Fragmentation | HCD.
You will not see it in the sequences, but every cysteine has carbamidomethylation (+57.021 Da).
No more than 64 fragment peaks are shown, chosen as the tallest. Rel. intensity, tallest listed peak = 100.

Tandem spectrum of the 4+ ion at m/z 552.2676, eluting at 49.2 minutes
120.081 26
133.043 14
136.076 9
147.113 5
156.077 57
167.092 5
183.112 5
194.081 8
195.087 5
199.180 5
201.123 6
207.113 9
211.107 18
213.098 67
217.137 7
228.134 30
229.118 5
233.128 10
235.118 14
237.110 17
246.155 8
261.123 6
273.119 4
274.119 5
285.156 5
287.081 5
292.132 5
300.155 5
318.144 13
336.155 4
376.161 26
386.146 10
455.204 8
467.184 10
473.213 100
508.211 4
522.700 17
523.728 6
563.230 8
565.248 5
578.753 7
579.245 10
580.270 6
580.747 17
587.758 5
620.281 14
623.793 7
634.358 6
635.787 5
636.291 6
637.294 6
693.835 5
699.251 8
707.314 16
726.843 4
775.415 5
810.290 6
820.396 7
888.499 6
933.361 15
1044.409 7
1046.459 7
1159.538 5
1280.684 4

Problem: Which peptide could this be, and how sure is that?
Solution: VQGSCEGAHPHLLLSFPYGH, probability 99%

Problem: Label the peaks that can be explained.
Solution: 156.077 y1 +H | 213.098 y2 +G | 376.161 y3 +Y | 473.213 y4 +P | 237.110 y4^2+ | 620.281 y5 +F | 707.314 y6 +S | 820.396 y7 +L | 1280.684 y11 | 228.134 b2 +VQ | 285.156 b3 +G | 580.747 b11^2+ | 637.294 b12^2+ +L | 693.835 b13^2+ +L | 195.087 y2-18 | 455.204 y4-18 | 211.107 b2-17 | 183.112 int LS-18 | 201.123 int LS | 233.128 int PY-28 | 235.118 int HP | 261.123 int PY | 273.119 int QGS | 318.144 int PYG | 120.081 imm(F) | 133.043 imm(C(cam)) | 136.076 imm(Y)

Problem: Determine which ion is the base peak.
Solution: At m/z 473.213 the ion is y4, which denotes the last 4 residues (PYGH), charge 1+.

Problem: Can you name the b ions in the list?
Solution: b2, b3, b11, b12 and b13.

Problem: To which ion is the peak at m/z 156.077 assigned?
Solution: What appears at m/z 156.077 is y1, namely the last residue (H), charge 1+.

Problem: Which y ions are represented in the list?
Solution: y1, y2, y3, y4, y5, y6, y7 and y11.